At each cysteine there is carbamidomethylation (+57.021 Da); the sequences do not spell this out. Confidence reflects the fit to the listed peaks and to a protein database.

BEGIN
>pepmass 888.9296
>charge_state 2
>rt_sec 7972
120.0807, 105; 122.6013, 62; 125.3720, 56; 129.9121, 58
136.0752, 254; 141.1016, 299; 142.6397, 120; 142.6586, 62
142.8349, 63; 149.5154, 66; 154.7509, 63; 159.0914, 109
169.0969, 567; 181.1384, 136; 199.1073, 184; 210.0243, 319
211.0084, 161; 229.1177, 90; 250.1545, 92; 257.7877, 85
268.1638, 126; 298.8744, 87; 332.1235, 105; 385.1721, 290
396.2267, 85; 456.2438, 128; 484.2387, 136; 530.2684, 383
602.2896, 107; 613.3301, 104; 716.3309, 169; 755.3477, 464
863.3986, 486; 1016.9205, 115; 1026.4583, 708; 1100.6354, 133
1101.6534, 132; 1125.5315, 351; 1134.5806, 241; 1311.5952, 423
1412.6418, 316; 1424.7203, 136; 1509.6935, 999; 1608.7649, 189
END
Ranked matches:
1. APVPTGEVYFADSFDR[+6.0201] (99%)
PTMs: a heavy SILAC label on R16
Theoretical neutral mass: 1775.8462 Da
Explained intensity: 72%
Source protein: Calnexin (CANX, P27824)
Residues: 62-77
Precursor neutral mass: 1775.845 Da
Residues whose order the peaks leave open: A1-P2, G6-E7, A11-D12, S13-D15
Interpreted peaks: imm. F = 120.0807 | imm. Y = 136.0752 | a2 = 141.1016 | b2 = 169.0969 | y1 = 181.1384 | internal PT = 199.1073 | internal EV = 229.1177 | b3-H2O = 250.1545 | b3 = 268.1638 | internal PTGE = 385.1721 | internal PTGEV = 484.2387 | y4 = 530.2684 | y6 = 716.3309 | y13++ = 755.3477 | y7 = 863.3986 | y8 = 1026.4583 | y9 = 1125.5315 | y11 = 1311.5952 | y12 = 1412.6418 | y13 = 1509.6935 | y14 = 1608.7649

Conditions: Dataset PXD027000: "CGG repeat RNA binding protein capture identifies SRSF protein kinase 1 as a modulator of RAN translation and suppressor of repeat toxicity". Origin (species): Homo sapiens. Sample conditions: strain: HEK293T; material: cells; extract: FLAG pull-down of PP7-tagged RNA. Proteolytic enzyme: trypsin. Data were collected with HCD fragmentation on Orbitrap Fusion.